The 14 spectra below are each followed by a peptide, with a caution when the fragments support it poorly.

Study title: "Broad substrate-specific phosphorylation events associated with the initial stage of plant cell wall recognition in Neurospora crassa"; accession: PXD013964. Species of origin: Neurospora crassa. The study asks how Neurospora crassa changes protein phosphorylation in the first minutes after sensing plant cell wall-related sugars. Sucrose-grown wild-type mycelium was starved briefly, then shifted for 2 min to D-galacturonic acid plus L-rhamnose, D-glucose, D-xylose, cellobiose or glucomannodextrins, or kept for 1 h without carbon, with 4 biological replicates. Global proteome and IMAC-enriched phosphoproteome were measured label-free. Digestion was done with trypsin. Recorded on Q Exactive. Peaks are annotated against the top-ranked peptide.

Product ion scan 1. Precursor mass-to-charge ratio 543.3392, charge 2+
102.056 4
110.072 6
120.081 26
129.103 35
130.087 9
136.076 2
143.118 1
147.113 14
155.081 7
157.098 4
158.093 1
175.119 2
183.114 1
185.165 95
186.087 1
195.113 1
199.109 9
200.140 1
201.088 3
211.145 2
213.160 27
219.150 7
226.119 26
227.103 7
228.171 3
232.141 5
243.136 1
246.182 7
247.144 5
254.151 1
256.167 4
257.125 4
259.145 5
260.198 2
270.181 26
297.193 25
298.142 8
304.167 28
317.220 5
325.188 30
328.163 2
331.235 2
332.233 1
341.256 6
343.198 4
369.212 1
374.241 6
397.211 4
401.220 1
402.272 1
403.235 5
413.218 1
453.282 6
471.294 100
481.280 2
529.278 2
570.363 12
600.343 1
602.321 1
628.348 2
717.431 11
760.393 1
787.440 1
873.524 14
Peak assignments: imm. F (120.08) | y_1-H2O (129.10) | y_1-NH3 (130.09) | y_1 (147.11) | int. PG (155.08) | int. VG (157.10) | a_2 (185.17) | b_2 (213.16) | int. VF-CO (219.15) | int. PGA (226.12) | y_2-H2O (228.17) | y_2 (246.18) | int. VF (247.14) | int. VPG (254.15) | int. VGV (256.17) | b_3 (270.18) | int. GVF (304.17) | y_3 (317.22) | int. VPGA (325.19) | y_4 (374.24) | int. FVPG (401.22) | int. VGVF (403.24) | y_5 (471.29) | y_6 (570.36) | y_7 (717.43) | y_9 (873.52)
Sequence: LVGVFVPGAVK
Confidence in the match: confident, 99%
Monoisotopic mass: 1084.6645 Da; Organism: Neurospora crassa; Neutral mass: 1084.664 Da

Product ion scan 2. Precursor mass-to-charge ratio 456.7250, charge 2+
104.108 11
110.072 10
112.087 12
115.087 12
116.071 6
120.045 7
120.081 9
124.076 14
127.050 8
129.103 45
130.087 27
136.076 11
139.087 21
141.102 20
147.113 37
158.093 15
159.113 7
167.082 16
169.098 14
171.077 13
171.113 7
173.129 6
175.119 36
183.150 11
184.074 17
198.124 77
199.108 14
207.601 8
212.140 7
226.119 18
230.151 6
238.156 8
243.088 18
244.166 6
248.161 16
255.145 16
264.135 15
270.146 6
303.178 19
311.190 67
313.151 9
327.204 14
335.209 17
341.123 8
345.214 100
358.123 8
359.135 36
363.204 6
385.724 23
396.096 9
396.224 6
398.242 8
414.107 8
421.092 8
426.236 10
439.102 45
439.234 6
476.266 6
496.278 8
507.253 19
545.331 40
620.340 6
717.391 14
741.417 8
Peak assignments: y_1-H2O (129.10) | y_1-NH3 (130.09) | y_1 (147.11) | b_2-H3PO4 (171.08) | y_2-H2O (230.15) | y_2 (248.16) | b_3-H3PO4 (270.15) | y_3-H2O (327.20) | y_3 (345.21) | y_5 (545.33)
Sequence: TS[Phospho]VSLPTK
Confidence in the match: possible, 60%
Next best: T[Phospho]SVSLPTK - unlikely, 35%
Organism: Neurospora crassa; Neutral mass: 911.435 Da

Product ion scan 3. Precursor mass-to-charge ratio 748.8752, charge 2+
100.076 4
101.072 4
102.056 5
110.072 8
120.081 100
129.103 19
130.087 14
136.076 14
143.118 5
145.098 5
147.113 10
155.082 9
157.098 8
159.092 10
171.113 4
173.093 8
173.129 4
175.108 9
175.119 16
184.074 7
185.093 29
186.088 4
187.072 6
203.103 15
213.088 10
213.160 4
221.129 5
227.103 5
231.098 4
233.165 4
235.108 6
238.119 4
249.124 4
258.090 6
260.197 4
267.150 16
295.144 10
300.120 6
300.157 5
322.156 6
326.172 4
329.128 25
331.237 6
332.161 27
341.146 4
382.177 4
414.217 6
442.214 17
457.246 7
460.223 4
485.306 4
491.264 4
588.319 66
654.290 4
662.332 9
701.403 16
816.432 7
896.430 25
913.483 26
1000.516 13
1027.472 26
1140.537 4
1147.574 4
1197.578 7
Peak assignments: imm. F (120.08) | y_1-H2O (129.10) | y_1-NH3 (130.09) | y_1 (147.11) | a_2 (175.11) | b_2-H2O (185.09) | b_2 (203.10) | int. PD (213.09) | int. TF-CO (221.13) | int. FS (235.11) | int. TF (249.12) | int. PC[Carbamidomethyl] (258.09) | y_2 (260.20) | int. FF-CO (267.15) | int. FF (295.14) | int. SPD (300.12) | int. PDI (326.17) | int. PC[Carbamidomethyl]A (329.13) | y_3 (331.24) | b_3-H2O (332.16) | int. FFS (382.18) | int. IPC[Carbamidomethyl]A (442.21) | y_8^2 (457.25) | y_4 (491.26) | y_5 (588.32) | int. PDIPC[Carbamidomethyl]A (654.29) | y_6 (701.40) | y_7 (816.43) | y_8 (913.48) | y_9 (1000.52) | y_10 (1147.57)
Sequence: TTFFSPDIPC[Carbamidomethyl]ALK
Confidence in the match: confident, 99%
Monoisotopic mass: 1495.7381 Da; Organism: Neurospora crassa; Neutral mass: 1495.736 Da

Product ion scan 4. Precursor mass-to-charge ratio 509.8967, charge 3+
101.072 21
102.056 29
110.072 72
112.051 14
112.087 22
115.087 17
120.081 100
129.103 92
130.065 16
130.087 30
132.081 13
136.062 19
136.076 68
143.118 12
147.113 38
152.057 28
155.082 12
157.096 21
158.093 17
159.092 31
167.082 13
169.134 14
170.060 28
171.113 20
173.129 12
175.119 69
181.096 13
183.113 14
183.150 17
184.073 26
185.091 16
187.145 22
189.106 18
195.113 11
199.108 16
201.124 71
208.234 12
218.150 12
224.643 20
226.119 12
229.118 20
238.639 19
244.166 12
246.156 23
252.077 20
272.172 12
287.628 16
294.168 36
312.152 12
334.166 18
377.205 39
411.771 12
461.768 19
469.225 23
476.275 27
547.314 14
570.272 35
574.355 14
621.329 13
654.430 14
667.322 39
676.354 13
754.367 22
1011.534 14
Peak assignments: imm. E (102.06) | imm. H (110.07) | imm. R-NH3 (112.09) | imm. Y (136.08) | y_1-NH3 (158.09) | y_1 (175.12) | b_3-H3PO4^2 (189.11) | b_4-H3PO4^2 (238.64) | b_4^2 (287.63) | b_2 (294.17) | y_5^2 (334.17) | b_3-H3PO4 (377.21) | y_3 (469.23) | b_4-H3PO4 (476.28) | b_5-H3PO4 (547.31) | y_4 (570.27) | y_5 (667.32) | b_6-H3PO4 (676.35) | y_6 (754.37)
Sequence: RHT[Phospho]VAESPTYMR
Confidence in the match: confident, 99%
Monoisotopic mass: 1526.6701 Da; Organism: Neurospora crassa; Neutral mass: 1526.668 Da

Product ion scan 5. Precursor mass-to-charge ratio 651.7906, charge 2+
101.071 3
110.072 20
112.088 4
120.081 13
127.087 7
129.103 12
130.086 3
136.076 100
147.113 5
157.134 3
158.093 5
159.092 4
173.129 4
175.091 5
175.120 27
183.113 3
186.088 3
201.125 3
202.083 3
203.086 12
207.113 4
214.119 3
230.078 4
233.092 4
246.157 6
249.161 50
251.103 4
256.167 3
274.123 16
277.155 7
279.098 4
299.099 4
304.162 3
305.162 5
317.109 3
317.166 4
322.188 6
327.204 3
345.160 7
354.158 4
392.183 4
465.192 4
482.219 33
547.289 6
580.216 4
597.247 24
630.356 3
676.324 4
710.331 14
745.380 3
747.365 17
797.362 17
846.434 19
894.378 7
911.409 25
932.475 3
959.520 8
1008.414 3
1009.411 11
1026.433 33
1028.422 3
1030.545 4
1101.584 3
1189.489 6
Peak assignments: imm. R-NH3 (112.09) | imm. F (120.08) | imm. Y (136.08) | y_1-NH3 (158.09) | int. SI-CO (173.13) | y_1 (175.12) | int. SI-H2O (183.11) | int. SI (201.13) | int. NS (202.08) | int. DN (230.08) | a_2 (249.16) | int. YD-CO (251.10) | b_2 (277.16) | int. YD (279.10) | int. DNS-H2O (299.10) | y_2-NH3 (305.16) | int. DNS (317.11) | y_2 (322.19) | b_3 (392.18) | y_3-NH3 (465.19) | y_3 (482.22) | y_4-NH3 (580.22) | y_4 (597.25) | y_5 (710.33) | y_6 (797.36) | y_7-NH3 (894.38) | y_7 (911.41) | y_8-H2O (1008.41) | y_8-NH3 (1009.41) | y_8 (1026.43) | y_9 (1189.49)
Sequence: LYDNSIDC[Carbamidomethyl]FR
Confidence in the match: confident, 99%
Monoisotopic mass: 1301.5710 Da; Organism: Neurospora crassa; Neutral mass: 1301.567 Da

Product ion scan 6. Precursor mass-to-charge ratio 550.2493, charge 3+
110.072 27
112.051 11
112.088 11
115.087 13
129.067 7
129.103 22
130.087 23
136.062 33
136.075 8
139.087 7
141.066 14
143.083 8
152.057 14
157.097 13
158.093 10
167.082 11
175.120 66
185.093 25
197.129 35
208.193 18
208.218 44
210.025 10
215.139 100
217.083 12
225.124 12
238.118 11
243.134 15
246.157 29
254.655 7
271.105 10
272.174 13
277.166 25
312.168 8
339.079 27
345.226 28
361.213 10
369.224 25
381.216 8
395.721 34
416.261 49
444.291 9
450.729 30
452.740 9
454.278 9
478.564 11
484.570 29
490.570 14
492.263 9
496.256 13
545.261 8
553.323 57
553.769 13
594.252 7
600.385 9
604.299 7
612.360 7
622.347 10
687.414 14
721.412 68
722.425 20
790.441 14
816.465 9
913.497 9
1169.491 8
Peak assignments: imm. H (110.07) | imm. R-NH3 (112.09) | y_1-NH3 (158.09) | y_1 (175.12) | a_2 (215.14) | int. TD (217.08) | b_2-H2O (225.12) | b_2 (243.13) | y_2 (246.16) | y_5^2 (277.17) | y_3 (345.23) | y_7^2 (361.21) | y_8-H3PO4^2 (395.72) | y_4 (416.26) | y_9-H3PO4^2 (452.74) | y_10-H3PO4^2 (496.26) | y_5 (553.32) | y_11-H3PO4^2 (553.77) | y_11-NH3^2 (594.25) | y_12-H3PO4^2 (604.30) | y_7 (721.41) | y_8-H3PO4 (790.44)
Sequence: ELTTDSNS[Phospho]PAHAVAR
Confidence in the match: confident, 99%
Monoisotopic mass: 1647.7254 Da; Organism: Neurospora crassa; Neutral mass: 1647.726 Da

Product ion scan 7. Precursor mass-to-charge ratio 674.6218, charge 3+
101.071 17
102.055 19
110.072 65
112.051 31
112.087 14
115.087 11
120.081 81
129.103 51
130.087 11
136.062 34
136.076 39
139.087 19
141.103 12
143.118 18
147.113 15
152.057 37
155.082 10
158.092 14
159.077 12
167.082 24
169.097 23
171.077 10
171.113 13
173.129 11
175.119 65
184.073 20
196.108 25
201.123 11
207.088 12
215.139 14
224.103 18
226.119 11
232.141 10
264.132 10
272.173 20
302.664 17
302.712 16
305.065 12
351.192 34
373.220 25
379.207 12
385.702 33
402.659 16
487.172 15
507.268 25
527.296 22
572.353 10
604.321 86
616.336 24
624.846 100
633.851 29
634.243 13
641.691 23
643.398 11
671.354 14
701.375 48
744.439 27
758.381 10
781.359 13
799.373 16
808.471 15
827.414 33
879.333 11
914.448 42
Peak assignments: imm. H (110.07) | imm. R-NH3 (112.09) | imm. F (120.08) | int. GL-CO (143.12) | int. PG (155.08) | y_1-NH3 (158.09) | int. GL (171.11) | int. IS-CO (173.13) | y_1 (175.12) | int. IS (201.12) | b_2-H3PO4 (207.09) | int. PGA (226.12) | y_6^2 (302.66) | b_2 (305.07) | y_7^2 (351.19) | y_3 (379.21) | y_8-H3PO4^2 (385.70) | b_4-H2O (487.17) | y_5 (507.27) | y_6 (604.32) | b_5-H2O (634.24) | y_7 (701.38) | b_8-H3PO4 (799.37) | y_9-H3PO4 (827.41) | b_8-H2O (879.33) | y_10-H3PO4 (914.45)
Sequence: HS[Phospho]ISFTSGLSGS[Phospho]PPGAGFR
Confidence in the match: probable, 95%
Monoisotopic mass: 2020.8445 Da; Organism: Neurospora crassa; Neutral mass: 2020.844 Da

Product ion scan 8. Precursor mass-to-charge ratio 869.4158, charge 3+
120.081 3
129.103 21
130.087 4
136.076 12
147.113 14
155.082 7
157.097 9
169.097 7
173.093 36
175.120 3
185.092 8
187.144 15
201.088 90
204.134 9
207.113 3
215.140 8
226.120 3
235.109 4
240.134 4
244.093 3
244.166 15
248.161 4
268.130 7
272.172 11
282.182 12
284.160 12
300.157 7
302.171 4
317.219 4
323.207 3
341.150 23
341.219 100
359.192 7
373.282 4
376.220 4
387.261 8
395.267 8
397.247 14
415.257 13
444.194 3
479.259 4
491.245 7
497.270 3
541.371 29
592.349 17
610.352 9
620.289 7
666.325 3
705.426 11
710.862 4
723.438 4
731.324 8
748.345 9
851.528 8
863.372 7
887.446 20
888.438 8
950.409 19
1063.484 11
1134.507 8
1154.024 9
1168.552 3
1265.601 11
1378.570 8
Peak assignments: y_1-H2O (129.10) | y_1-NH3 (130.09) | y_1 (147.11) | a_2 (173.09) | b_2 (201.09) | y_2 (248.16) | int. VPS (284.16) | b_3 (300.16) | y_3-NH3 (359.19) | y_3 (376.22) | y_4 (491.25) | y_5 (620.29) | y_6-NH3 (731.32) | y_6 (748.35) | y_7 (863.37) | y_16-H2O^2 (887.45) | y_8 (950.41) | y_9 (1063.48) | y_10 (1134.51) | y_21^2 (1154.02) | y_12 (1378.57)
Sequence: AEVPSTTEATLKDEALSDQEDQTK
Confidence in the match: confident, 99%
Monoisotopic mass: 2605.2243 Da; Organism: Neurospora crassa; Neutral mass: 2605.226 Da

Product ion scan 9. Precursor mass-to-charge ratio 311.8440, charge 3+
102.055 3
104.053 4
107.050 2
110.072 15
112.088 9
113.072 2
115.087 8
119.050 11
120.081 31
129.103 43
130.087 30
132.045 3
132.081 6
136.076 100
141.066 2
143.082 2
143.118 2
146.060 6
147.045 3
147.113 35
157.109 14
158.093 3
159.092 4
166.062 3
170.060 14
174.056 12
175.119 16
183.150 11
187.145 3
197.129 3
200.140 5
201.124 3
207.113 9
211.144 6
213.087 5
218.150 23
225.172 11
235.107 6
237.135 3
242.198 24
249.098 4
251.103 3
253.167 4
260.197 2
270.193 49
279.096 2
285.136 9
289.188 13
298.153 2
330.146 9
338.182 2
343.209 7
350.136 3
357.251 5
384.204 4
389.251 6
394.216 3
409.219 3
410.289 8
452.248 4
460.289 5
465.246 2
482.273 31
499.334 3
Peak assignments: imm. R-NH3 (112.09) | int. AA-CO (115.09) | y_1-H2O (129.10) | y_1-NH3 (130.09) | imm. Y (136.08) | int. AA (143.08) | y_1 (147.11) | b_3-H2O^2 (175.12) | int. LP-CO (183.15) | y_2-H2O (200.14) | y_2-NH3 (201.12) | int. YA-CO (207.11) | int. LP (211.14) | int. PD (213.09) | y_2 (218.15) | int. YA (235.11) | a_2 (242.20) | int. DY-CO (251.10) | b_2-NH3 (253.17) | b_2 (270.19) | int. DY (279.10) | y_3 (289.19) | int. DYA (350.14) | y_4 (452.25) | b_4-NH3 (465.25) | b_4 (482.27)
Sequence: RLPDYAAK
Confidence in the match: confident, 99%
Monoisotopic mass: 932.5080 Da; Organism: Neurospora crassa; Neutral mass: 932.510 Da

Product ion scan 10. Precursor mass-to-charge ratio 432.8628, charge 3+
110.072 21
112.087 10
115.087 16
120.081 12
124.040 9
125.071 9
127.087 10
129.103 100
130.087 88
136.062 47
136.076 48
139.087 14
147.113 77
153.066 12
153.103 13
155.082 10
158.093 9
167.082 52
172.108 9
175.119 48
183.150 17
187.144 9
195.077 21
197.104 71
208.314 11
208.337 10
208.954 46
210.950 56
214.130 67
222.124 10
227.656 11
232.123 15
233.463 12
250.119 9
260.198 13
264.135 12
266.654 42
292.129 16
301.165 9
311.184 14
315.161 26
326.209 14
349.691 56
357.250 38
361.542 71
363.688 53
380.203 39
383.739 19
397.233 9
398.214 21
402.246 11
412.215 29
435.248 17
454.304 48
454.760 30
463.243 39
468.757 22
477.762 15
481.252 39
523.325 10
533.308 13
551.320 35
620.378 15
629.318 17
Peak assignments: imm. R-NH3 (112.09) | y_1-H2O (129.10) | y_1-NH3 (130.09) | y_1 (147.11) | b_2-NH3 (197.10) | b_2 (214.13) | y_4^2 (227.66) | y_2 (260.20) | b_3 (311.18) | y_3 (357.25) | b_4-H2O (380.20) | b_4 (398.21) | y_4 (454.30) | b_5-H3PO4 (481.25) | y_5-H3PO4 (523.33) | y_6-H3PO4 (620.38)
Sequence: GRPST[Phospho]PS[Phospho]PPLK
Confidence in the match: probable, 90%
Next best: GRPS[Phospho]TPS[Phospho]PPLK - unlikely, 10%
Monoisotopic mass: 1295.5676 Da; Organism: Neurospora crassa; Neutral mass: 1295.567 Da

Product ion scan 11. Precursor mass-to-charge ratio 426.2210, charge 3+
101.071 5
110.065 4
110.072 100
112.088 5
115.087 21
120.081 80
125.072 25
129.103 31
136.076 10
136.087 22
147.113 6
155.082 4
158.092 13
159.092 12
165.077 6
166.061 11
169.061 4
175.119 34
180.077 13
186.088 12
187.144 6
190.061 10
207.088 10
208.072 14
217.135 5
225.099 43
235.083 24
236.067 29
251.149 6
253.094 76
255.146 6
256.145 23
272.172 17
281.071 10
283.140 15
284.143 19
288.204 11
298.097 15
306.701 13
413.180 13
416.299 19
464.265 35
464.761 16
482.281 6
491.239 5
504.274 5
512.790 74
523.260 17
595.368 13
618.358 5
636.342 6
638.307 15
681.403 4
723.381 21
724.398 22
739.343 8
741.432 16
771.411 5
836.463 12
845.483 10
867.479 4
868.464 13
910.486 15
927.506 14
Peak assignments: imm. H (110.07) | imm. R-NH3 (112.09) | y_1-NH3 (158.09) | imm. W (159.09) | y_1 (175.12) | a_2 (225.10) | b_2-H2O (235.08) | b_2 (253.09) | y_2-NH3 (255.15) | y_2 (272.17) | y_5^2 (306.70) | int. PWE (413.18) | y_7^2 (464.27) | y_4-NH3 (482.28) | y_8-NH3^2 (504.27) | y_8^2 (512.79) | y_5-NH3 (595.37) | y_6 (741.43) | y_7-NH3 (910.49) | y_7 (927.51)
Sequence: DHPWELARPR
Confidence in the match: confident, 99%
Monoisotopic mass: 1275.6473 Da; Organism: Neurospora crassa; Neutral mass: 1275.641 Da

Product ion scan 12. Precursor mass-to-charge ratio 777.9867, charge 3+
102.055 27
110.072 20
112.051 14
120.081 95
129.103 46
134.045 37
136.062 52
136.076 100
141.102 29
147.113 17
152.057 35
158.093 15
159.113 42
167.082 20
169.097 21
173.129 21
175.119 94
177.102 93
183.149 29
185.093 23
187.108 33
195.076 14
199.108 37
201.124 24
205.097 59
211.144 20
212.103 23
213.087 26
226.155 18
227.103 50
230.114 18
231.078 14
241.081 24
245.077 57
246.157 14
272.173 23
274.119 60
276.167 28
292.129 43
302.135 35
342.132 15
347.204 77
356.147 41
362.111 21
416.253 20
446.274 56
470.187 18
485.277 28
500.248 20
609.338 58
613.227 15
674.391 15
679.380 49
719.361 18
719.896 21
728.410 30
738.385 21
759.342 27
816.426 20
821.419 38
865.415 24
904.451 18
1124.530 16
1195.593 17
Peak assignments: imm. E (102.06) | imm. F (120.08) | imm. Y (136.08) | y_1-NH3 (158.09) | y_1 (175.12) | a_2 (177.10) | b_2 (205.10) | b_3-H2O (274.12) | y_2 (276.17) | b_3 (292.13) | int. SVD (302.14) | int. DPE (342.13) | y_3 (347.20) | int. PEE (356.15) | y_4 (446.27) | int. PEEN (470.19) | y_5 (609.34) | y_6 (738.39) | y_7-H3PO4 (821.42)
Sequence: GFSVDPEENAGYM[Oxidation]T[Phospho]EYVATR
Confidence in the match: probable, 90%
Monoisotopic mass: 2330.9403 Da; Organism: Neurospora crassa; Neutral mass: 2330.938 Da

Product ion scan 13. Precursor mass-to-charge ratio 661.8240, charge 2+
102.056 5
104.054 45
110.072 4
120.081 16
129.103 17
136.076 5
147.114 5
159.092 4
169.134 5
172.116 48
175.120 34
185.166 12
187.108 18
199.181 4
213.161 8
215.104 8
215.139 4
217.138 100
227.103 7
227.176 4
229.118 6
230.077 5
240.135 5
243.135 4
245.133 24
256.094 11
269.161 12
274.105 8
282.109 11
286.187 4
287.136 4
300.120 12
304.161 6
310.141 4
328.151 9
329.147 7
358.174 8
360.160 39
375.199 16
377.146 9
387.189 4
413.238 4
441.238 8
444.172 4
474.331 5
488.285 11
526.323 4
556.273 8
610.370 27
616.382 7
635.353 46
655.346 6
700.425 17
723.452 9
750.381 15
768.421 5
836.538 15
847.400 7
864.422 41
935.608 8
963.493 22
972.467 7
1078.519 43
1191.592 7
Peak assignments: imm. E (102.06) | imm. M (104.05) | imm. F (120.08) | y_1 (175.12) | int. DV-CO (187.11) | int. DV (215.10) | a_2 (217.14) | int. LD (229.12) | int. ND (230.08) | b_2 (245.13) | y_2-NH3 (287.14) | y_2 (304.16) | int. DVN (329.15) | y_3-NH3 (358.17) | b_3 (360.16) | y_3 (375.20) | int. NDF (377.15) | int. DVND (444.17) | y_4 (488.29) | y_5 (635.35) | y_6 (750.38) | y_7-NH3 (847.40) | y_7 (864.42) | y_8 (963.49) | y_9 (1078.52) | y_10 (1191.59)
Sequence: MLDVNDFIAER
Confidence in the match: confident, 99%
Monoisotopic mass: 1321.6336 Da; Organism: Neurospora crassa; Neutral mass: 1321.633 Da

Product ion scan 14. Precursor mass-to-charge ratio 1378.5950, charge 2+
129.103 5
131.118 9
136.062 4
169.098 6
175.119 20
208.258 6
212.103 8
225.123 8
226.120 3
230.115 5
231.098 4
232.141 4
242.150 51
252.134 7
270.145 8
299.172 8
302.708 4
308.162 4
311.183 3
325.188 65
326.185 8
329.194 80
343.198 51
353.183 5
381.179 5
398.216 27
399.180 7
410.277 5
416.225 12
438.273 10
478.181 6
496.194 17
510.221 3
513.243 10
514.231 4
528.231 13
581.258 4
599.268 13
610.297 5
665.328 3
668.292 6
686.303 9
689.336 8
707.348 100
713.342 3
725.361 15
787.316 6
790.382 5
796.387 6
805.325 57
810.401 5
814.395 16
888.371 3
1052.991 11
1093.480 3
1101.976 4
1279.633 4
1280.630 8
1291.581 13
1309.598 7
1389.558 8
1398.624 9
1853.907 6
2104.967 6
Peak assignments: int. PA (169.10) | y_1 (175.12) | int. QT-H2O (212.10) | b_2-NH3 (225.12) | int. QT (230.12) | int. TE (231.10) | y_2 (232.14) | b_2 (242.15) | int. PAT-H2O (252.13) | int. PAT (270.15) | y_3-H2O (311.18) | b_3-H2O (325.19) | y_3 (329.19) | b_3 (343.20) | y_4-H3PO4 (398.22) | b_4-H2O (438.27) | y_4-H2O (478.18) | y_4 (496.19) | y_5-H3PO4 (513.24) | int. PATEE (528.23) | int. PATEEA (599.27) | y_6-H3PO4 (610.30) | y_7-H3PO4 (707.35) | y_7-H2O (787.32) | y_7 (805.33) | y_21-H3PO4^2 (1101.98) | y_13-H3PO4 (1389.56) | b_18-H3PO4 (1853.91)
Sequence: LQTIPATEEASKPSGMET[Phospho]PPDS[Phospho]PGR
Confidence in the match: likely, 80%
Next best: LQTIPATEEAS[Phospho]KPSGMETPPDS[Phospho]PGR - unlikely, 15%
Organism: Neurospora crassa; Neutral mass: 2755.175 Da